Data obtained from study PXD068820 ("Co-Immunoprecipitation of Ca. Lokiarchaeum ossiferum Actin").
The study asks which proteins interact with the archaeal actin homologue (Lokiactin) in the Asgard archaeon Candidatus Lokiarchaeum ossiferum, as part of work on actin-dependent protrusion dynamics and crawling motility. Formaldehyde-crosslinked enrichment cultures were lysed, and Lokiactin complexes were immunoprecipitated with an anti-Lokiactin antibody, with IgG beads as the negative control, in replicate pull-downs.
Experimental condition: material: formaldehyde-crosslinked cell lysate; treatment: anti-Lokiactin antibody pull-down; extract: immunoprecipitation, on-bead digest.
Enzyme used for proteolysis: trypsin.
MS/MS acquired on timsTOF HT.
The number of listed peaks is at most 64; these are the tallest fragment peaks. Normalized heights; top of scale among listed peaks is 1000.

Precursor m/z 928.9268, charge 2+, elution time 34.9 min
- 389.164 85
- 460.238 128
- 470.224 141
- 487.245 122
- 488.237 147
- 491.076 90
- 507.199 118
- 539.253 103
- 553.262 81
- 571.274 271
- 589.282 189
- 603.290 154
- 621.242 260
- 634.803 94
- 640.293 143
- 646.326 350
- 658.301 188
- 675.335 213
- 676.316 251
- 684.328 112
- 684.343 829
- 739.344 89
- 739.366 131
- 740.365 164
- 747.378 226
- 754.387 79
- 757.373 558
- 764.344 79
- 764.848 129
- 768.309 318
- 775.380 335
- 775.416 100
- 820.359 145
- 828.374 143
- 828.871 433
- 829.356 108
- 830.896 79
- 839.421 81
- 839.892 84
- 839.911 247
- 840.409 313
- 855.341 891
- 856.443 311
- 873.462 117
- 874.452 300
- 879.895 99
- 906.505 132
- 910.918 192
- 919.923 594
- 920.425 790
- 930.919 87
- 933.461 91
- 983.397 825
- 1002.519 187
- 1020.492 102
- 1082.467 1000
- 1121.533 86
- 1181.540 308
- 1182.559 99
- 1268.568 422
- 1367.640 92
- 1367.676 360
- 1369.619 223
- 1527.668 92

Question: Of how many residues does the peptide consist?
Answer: It has 17 residues.

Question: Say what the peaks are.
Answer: 1082.467: y9+ | 855.341: y7+ | 983.397: y8+ | 920.425: prec-NH3++ | 919.923: prec-H2O++ | 757.373: b8-H2O+ | 828.871: y15++ | 1268.568: y11+ | 775.380: b8+ | 768.309: y6+ | 840.409: b16++ iso1 | 856.443: b9-H2O+ | 1181.540: y10+ | 874.452: b9+ | 571.274: b6-H2O+ | 621.242: y5+ | 676.316: b7+ | 839.911: b16++ | 1369.619: y12+ | 589.282: b6+ | 658.301: b7-H2O+ | 1002.519: b10+ | 488.237: b5+ | 820.359: y15-NH3++ | 470.224: b5-H2O+ | 764.848: y14++ iso1 | 460.238: a5+ | 507.199: y4+ | 1527.668: y14+ | 389.164: TQ(deam)GT internal | 830.896: b16-H2O++ | 764.344: y14++

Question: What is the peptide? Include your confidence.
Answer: VTQ(deam)GTTSVVQSFNRGDC(cam), 95%

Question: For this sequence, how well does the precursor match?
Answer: The deviation from the calculated m/z of 928.9258 is +1.1 ppm.

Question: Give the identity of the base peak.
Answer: Assignment for m/z 1082.467: y9+, i.e. the last 9 residues (VQSFNRGDC), charge 1+.

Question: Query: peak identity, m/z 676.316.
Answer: What appears at m/z 676.316 is b7+, namely the first 7 residues (VTQGTTS), charge 1+.

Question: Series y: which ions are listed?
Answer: y4, y5, y6, y7, y8, y9, y10, y11, y12, y14 and y15.